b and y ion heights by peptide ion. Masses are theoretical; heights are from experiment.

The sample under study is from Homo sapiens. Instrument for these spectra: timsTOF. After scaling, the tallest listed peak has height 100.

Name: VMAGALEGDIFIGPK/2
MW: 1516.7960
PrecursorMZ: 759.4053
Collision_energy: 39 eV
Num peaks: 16
301.19 44 y3
414.27 38 y4
430.21 100 b5
543.30 74 b6
561.34 47 y5
672.34 52 b7
674.42 23 y6
729.36 21 b8
789.45 21 y7
844.39 8 b9
846.47 76 y8
975.51 55 y9
1088.60 59 y10
1104.54 68 b11
1216.66 32 y12
1287.69 55 y13

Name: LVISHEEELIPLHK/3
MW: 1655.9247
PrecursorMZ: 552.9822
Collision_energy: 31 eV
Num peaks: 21
284.17 26 y2
397.26 43 y3
494.31 100 y4
550.33 17 b5
582.32 17 b10(2+)
607.39 22 y5
622.84 96 y10(2+)
666.35 51 y11(2+)
679.38 25 b6
720.48 23 y6
722.89 87 y12(2+)
772.43 48 y13(2+)
808.42 27 b7
849.52 47 y7
937.46 44 b8
978.56 15 y8
1050.55 34 b9
1107.60 10 y9
1163.63 3 b10
1244.66 14 y10
1331.70 12 y11

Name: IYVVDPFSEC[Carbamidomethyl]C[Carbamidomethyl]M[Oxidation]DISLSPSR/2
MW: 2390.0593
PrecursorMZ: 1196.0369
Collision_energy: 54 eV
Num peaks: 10
277.15 70 b2
359.20 81 y3
376.22 93 b3
446.24 100 y4
475.29 72 b4
559.32 55 y5
590.32 88 b5
646.35 81 y6
834.44 81 b7
1021.50 42 y9

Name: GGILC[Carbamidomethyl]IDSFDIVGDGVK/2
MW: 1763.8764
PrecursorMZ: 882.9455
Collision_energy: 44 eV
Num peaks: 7
341.22 100 b4
475.25 65 y5
501.25 68 b5
687.40 65 y7
802.43 23 y8
949.50 59 y9
1151.56 29 y11

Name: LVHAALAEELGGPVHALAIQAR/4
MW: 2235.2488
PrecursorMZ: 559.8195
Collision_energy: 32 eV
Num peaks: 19
350.22 78 b3
421.26 61 b4
440.26 31 y8(2+)
487.30 42 y4
492.29 70 b5
558.34 45 y5
595.34 38 y12(2+)
605.38 88 b6
651.89 62 y13(2+)
671.42 100 y6
676.41 90 b7
742.46 54 y7
780.93 81 y15(2+)
805.46 71 b8
816.45 46 y16(2+)
879.52 65 y8
908.51 55 y18(2+)
934.50 65 b9
978.58 12 y9

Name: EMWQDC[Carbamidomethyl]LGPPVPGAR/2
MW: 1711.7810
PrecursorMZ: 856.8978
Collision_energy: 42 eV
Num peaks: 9
400.23 46 y4
499.30 100 y5
596.35 24 y6
693.40 45 y7
750.43 80 y8
850.29 37 b6
1020.39 31 b8
1023.54 45 y10
1313.57 37 b11